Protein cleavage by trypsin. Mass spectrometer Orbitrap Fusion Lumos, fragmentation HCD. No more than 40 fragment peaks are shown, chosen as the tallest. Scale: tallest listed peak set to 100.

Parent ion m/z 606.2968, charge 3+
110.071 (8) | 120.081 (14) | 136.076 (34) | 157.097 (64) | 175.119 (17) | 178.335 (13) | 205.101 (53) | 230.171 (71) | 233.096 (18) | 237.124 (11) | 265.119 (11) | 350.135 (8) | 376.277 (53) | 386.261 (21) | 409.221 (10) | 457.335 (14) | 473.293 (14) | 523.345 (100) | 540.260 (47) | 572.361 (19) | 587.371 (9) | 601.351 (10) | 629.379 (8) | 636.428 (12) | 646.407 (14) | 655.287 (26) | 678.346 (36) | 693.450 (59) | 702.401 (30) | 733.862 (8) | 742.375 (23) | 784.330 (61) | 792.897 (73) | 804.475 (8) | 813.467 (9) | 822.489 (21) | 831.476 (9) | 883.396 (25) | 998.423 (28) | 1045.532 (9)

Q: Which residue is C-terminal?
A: The residue is arginine (R).

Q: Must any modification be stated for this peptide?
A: Yes. What should be reported: a TMT 6/10/11-plex tag on K5.

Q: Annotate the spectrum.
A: 175.12 y1 +R | 409.22 y3 +FS | 540.26 y4 +M | 655.29 y5 +D | 784.33 y6 +E | 883.40 y7 +V | 998.42 y8 +D | 678.35 y9 2+ +K[TMT6plex] | 742.38 y10 2+ +Q | 792.90 y11 2+ +T | 233.10 b2 +TM | 733.86 y10-NH3 2+ | 205.10 a2 | 473.29 int. K[TMT6plex]D | 572.36 int. K[TMT6plex]DV | 587.37 int. TQK[TMT6plex] | 601.35 int. QK[TMT6plex]D | 702.40 int. TQK[TMT6plex]D | 120.08 imm(F) | 230.17 cleaved tag

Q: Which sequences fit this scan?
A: {"TMTQK[TMT6plex]DVEDMFSR": "confident"}

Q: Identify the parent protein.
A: ELAV-like protein 1 (ELAVL1, Q15717), residues 116 to 128.

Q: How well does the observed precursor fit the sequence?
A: We calculate m/z 606.2972, so the error is -0.7 ppm.

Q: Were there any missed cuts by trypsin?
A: n = 1; after K5.

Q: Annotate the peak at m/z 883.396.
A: m/z 883.396 represents y7, namely the last 7 residues (VEDMFSR), charge 1+.